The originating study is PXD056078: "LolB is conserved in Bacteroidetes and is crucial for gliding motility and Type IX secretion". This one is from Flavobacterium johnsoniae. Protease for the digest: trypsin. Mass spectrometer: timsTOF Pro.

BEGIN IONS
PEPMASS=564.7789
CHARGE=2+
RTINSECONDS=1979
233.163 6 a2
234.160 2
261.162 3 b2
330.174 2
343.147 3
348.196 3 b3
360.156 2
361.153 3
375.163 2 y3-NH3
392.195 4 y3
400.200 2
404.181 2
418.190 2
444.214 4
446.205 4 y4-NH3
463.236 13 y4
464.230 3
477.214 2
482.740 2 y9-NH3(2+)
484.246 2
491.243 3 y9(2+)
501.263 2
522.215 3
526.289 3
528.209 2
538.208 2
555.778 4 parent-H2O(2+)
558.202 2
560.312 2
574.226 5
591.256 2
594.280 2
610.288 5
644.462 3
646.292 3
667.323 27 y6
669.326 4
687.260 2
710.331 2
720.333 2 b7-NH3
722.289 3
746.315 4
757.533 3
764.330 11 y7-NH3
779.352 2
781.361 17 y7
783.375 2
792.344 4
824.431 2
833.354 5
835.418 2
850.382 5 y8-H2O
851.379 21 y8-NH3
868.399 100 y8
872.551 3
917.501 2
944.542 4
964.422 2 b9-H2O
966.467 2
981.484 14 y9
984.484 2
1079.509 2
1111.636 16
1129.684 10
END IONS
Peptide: FLSNGFANMK
Match probability: 0.99
PTMs: none
Formula: C51H77N13O14S
Calculated monoisotopic mass: 1127.5434 Da
Error: -0.1 ppm
Matched intensity: 63%
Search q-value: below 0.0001
Residues whose order the peaks leave open: G5-F6, N8-K10